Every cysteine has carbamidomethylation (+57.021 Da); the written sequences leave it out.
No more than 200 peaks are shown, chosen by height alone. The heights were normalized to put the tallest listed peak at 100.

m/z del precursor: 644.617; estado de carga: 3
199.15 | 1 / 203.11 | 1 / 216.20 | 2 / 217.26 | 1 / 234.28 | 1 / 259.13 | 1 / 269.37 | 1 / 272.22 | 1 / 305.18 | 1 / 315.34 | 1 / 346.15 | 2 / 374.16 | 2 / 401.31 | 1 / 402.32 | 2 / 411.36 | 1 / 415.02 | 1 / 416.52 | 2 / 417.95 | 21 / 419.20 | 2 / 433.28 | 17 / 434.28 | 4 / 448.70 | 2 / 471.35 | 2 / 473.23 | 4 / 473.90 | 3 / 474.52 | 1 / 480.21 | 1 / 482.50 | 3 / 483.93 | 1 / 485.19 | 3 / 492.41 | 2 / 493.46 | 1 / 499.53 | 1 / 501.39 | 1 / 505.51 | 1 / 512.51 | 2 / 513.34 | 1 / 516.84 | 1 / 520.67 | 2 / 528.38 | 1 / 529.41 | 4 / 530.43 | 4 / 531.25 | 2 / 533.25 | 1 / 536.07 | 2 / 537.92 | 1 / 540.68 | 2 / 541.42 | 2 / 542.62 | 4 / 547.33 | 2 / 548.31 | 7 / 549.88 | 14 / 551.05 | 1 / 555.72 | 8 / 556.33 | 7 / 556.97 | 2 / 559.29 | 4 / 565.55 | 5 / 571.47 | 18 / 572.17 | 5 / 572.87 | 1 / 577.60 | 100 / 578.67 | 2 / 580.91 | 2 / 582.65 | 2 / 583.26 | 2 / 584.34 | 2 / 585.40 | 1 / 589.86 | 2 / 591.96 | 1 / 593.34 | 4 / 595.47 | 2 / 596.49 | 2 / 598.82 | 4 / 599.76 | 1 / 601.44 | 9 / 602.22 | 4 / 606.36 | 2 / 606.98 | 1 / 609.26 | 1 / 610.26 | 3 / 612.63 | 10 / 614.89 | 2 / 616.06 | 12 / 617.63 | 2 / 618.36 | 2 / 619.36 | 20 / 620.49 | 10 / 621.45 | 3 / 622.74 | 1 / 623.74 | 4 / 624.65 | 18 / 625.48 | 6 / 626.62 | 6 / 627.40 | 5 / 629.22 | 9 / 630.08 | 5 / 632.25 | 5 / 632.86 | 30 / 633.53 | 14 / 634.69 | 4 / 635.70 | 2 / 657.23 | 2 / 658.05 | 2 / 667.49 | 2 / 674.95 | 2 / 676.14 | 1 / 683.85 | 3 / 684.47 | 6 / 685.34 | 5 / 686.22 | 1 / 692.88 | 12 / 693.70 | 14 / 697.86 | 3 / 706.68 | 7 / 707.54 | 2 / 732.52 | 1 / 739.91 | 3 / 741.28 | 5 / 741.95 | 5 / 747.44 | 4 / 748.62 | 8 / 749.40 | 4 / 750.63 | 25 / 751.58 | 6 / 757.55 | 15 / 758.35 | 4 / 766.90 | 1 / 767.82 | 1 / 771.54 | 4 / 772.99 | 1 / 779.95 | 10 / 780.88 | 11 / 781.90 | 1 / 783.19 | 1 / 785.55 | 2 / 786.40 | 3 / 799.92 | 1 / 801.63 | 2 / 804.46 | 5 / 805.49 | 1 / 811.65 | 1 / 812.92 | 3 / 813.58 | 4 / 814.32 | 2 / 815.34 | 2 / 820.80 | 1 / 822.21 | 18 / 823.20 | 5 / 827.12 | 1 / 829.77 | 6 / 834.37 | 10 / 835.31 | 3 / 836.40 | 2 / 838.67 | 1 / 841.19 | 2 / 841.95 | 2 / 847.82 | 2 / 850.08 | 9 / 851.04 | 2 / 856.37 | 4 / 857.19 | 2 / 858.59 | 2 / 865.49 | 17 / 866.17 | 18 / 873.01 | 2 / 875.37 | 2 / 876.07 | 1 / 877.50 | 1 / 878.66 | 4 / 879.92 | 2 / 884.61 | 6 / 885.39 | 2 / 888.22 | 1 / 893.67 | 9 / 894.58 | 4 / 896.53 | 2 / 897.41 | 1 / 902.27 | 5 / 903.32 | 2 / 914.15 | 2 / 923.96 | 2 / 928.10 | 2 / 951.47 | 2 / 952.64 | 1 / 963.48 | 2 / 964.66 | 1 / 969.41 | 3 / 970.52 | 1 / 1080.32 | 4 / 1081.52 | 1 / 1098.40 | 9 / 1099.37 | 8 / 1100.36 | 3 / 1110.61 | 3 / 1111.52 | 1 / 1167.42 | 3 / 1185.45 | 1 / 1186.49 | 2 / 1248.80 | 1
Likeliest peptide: SDSEEHHFESKADAGASK
P(correct): 0.99
Close rivals: -
Mods: none
Molecular formula: C79H118N24O33
Matched intensity: 38%
Bonds covered: 11 of 17
Peak assignments:
mz,ion
433.28,y5
619.36,y7
747.44,y8
834.37,y9
417.95,y9²⁺
1110.61,y11
624.65,y12²⁺
757.55,y14²⁺
865.49,y16²⁺
577.60,y16³⁺
969.41,b8
1098.40,b9
549.88,b9²⁺
750.63,b13²⁺
850.08,b16²⁺
893.67,b17²⁺
692.88,b12²⁺ or y13²⁺
822.21,b7 or y15²⁺
434.28,y5+i
620.49,y7+i
835.31,y9+i
970.52,b8+i
1099.37,b9+i
1111.52,y11+i

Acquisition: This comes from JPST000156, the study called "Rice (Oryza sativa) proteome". Taxonomy: Oryza sativa. Sample details: material: undifferentiated cultured cells; extract: tryptic digest. Enzyme: trypsin. Acquired on LTQ Orbitrap. Fragment m/z values are accurate only to about 0.5.